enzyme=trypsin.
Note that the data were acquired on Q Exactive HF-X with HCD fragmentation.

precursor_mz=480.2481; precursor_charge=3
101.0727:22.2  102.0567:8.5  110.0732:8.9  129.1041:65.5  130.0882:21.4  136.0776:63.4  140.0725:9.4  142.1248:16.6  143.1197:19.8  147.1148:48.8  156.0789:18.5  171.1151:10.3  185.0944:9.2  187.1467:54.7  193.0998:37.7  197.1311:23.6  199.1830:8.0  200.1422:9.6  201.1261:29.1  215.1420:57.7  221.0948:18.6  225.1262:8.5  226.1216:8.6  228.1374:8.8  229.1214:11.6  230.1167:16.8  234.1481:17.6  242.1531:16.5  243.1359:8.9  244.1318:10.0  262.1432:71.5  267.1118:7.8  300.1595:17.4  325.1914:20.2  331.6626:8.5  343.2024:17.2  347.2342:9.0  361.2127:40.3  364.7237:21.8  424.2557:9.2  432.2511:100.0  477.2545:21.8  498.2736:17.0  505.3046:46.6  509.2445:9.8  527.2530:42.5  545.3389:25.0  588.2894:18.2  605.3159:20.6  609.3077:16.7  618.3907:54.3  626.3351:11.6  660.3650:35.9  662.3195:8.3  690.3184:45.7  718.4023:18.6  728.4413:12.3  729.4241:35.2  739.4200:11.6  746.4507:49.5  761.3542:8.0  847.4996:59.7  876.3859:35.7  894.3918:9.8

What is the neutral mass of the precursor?
The calculation (m/z − 1.00728) × 3 returns 1437.722 Da.

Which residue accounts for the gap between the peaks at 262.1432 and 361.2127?
That is a gap of 99.0695, so it matches valine (V) (residue mass 99.0684).

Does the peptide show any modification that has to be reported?
None to report.

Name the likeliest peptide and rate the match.
ETAKDYADIAVDK
Match confidence: 0.99
Alternatives: -

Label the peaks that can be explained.
a1 = 102.0567, y1-H2O = 129.1041, y1-NH3 = 130.0882, Y immonium = 136.0776, y1 = 147.1148, y2-H2O = 244.1318, y2 = 262.1432, internal ADI = 300.1595, y3-H2O = 343.2024, y3 = 361.2127, y4 = 432.2511, b5-H2O = 527.2530, y5 = 545.3389, y6 = 660.3650, b6-H2O = 690.3184, b7-H2O = 761.3542, b8-H2O = 876.3859, b8 = 894.3918
Probably mixed in: ITQLGTLSK (2+, m/z 480.80): b2 = 215.1420, y2 = 234.1481, y3 = 347.2342, y5 = 505.3046, y6 = 618.3907, y7 = 746.4507, y8 = 847.4996